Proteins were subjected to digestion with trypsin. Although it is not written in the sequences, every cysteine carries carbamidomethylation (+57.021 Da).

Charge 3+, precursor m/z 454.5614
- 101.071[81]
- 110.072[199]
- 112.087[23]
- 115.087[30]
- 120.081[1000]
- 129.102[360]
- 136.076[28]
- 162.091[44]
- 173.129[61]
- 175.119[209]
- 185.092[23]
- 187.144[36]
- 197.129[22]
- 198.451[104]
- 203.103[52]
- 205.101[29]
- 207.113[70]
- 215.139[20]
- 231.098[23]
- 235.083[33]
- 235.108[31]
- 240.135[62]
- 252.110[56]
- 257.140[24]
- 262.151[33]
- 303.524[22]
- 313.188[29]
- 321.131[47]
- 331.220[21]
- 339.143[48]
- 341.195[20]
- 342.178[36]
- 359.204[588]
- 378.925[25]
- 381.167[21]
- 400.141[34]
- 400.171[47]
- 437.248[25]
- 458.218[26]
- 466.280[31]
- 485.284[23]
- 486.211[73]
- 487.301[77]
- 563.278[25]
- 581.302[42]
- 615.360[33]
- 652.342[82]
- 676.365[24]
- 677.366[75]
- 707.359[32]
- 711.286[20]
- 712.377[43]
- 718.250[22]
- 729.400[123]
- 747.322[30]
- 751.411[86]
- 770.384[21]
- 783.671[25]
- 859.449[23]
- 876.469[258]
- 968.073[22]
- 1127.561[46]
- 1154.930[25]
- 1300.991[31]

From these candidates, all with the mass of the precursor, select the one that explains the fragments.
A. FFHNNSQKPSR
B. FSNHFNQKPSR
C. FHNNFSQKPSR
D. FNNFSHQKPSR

Select B (FSNHFNQKPSR). For the b and y ions, the match counts are 6 for A, 11 for B, 6 for C and 6 for D.

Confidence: firm, 99%
Identified fragments: 175.119 (y1); 262.151 (y2); 359.204 (y3); 487.301 (y4); 615.360 (y5); 729.400 (y6); 876.469 (y7); 1127.561 (y9); 235.108 (b2); 486.211 (b4); 747.322 (b6); 341.195 (y3-H2O); 342.178 (y3-NH3); 712.377 (y6-NH3); 859.449 (y7-NH3); 207.113 (a2); 458.218 (a4); 185.092 (int. PS); 252.110 (int. NH); 313.188 (int. KPS); 321.131 (int. SNH-H2O); 339.143 (int. SNH); 101.071 (imm. Q); 110.072 (imm. H); 112.087 (imm. R-NH3); 120.081 (imm. F)